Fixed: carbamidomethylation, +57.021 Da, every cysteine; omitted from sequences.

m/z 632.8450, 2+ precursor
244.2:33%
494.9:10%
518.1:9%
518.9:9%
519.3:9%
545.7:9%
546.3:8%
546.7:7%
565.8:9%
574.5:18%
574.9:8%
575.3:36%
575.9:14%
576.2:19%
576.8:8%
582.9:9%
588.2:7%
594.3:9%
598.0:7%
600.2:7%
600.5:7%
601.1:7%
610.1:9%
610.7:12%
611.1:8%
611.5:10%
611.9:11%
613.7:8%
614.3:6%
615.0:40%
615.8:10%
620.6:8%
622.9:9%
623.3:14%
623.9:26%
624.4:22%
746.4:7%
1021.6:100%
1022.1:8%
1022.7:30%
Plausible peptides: {"IYAIDTKTDPK": "90%"}
Modifications: none
Precursor error: +3.5 ppm
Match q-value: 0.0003
Measured neutral mass: 1263.675 Da
Assignments: y2 244.2 | y9++ 494.9 | y5 588.2 | p-H2O++ 623.9 | b9 1021.6

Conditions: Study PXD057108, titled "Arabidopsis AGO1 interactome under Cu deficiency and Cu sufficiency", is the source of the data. The specimen is from Arabidopsis thaliana. Seedlings grown 12 days on Cu-sufficient or Cu-deficient plates; TST-AGO1 complexes purified on Strep-Tactin XT; short SDS-PAGE, in-gel trypsin digestion, C18 desalting; nanoLC C18 60 min gradient, Orbitrap Fusion positive DDA Top50 with CID ion-trap MS/MS. Sample conditions: strain: Col-0; material: seedlings; time: 12 days growth; extract: Strep-Tactin affinity purification of TST-AGO1 complexes. The enzyme used for digestion was trypsin. Note that the data were acquired on Orbitrap Fusion with CID fragmentation. Fragment masses are of low resolution, good to about 0.5 m/z.